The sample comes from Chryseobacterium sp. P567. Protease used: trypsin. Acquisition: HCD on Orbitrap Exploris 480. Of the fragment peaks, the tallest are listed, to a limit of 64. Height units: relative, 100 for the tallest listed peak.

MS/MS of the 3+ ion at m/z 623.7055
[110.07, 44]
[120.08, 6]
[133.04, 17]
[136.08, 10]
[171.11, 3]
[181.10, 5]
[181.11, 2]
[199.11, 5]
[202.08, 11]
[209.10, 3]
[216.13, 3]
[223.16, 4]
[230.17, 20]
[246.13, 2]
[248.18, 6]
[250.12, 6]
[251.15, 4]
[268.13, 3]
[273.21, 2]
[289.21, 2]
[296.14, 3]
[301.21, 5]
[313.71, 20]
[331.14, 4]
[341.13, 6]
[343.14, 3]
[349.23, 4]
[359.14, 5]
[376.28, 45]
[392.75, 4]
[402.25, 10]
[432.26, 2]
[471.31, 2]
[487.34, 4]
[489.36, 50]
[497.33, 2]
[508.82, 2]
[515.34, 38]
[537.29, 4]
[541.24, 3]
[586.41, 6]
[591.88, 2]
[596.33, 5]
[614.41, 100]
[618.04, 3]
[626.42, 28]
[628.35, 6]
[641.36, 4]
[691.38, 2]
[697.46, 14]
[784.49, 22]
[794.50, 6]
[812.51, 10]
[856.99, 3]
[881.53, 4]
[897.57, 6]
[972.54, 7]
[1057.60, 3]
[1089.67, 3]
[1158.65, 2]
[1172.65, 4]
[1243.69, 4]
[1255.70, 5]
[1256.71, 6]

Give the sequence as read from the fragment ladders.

For precursor m/z 623.7055 and charge 3+: neutral mass 1868.095 Da.

Start at 19.018 (water plus a proton) and follow the y series from the C-terminus:
y1 376.28: +357.26 = K(+229.16)
y2 489.36: +113.08 = L/I
y3 626.42: +137.06 = H
y4 697.46: +71.04 = A
y5 784.49: +87.03 = S
y6 897.57: +113.08 = L/I
y7 1057.60: +160.03 = C(+57.02)
y8 1158.65: +101.05 = T
y9 1255.70: +97.05 = P
Step from the final y ion to the whole peptide (MH+): 613.40 = an unresolved gap

From the N-terminus, the b series, with one proton (1.007) as its origin:
b1 301.21: +300.20 = A with the terminal +229.16
b2 402.25: +101.04 = T
b3 515.34: +113.09 = L/I
b4 614.41: +99.07 = V
b6 812.51: +198.10 = a gap (could be P + T, in either order)
b7 972.54: +160.03 = C(+57.02)
b9 1172.65: +200.11 = a gap (could be L/I + S, or T + V, in either order)
b10 1243.69: +71.04 = A
From the end of the b ladder to the whole peptide (MH+, less water): 607.40 = an unresolved gap

The sequence assigned to this spectrum is [TMT6plex]-ATLVPTC[Carbamidomethyl]LSAHLK[TMT6plex], and its computed mass is 1868.096 Da. The ladders do not distinguish L from I.

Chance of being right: 0.99
Ions assigned: b4 (614.41); y2 (489.36); y1 (376.28); imm H (110.07); b3 (515.34); y3 (626.42); y5 (784.49); y3++ (313.71); intact tag (230.17); imm C(cam) (133.04); y4 (697.46); b6 (812.51); b2 (402.25); b7 (972.54); y9 isotope (1256.71); internal PTC[Carbamidomethyl]-H2O (341.13); a4 (586.41); b6-H2O (794.50); y9++ (628.35); y6 (897.57); y9 (1255.70); internal PT-H2O (181.10); b1 (301.21); internal PTC[Carbamidomethyl] (359.14); internal PT (199.11); b10 (1243.69); y5++ (392.75); y4++ (349.23); a3 (487.34); internal HL (251.15); internal HL-CO (223.16); b9 (1172.65); internal SAH (296.14); internal AH (209.10); y7 (1057.60); internal PT-CO (171.11); b3-H2O (497.33); a1 (273.21); y8 (1158.65); internal AH-CO (181.11)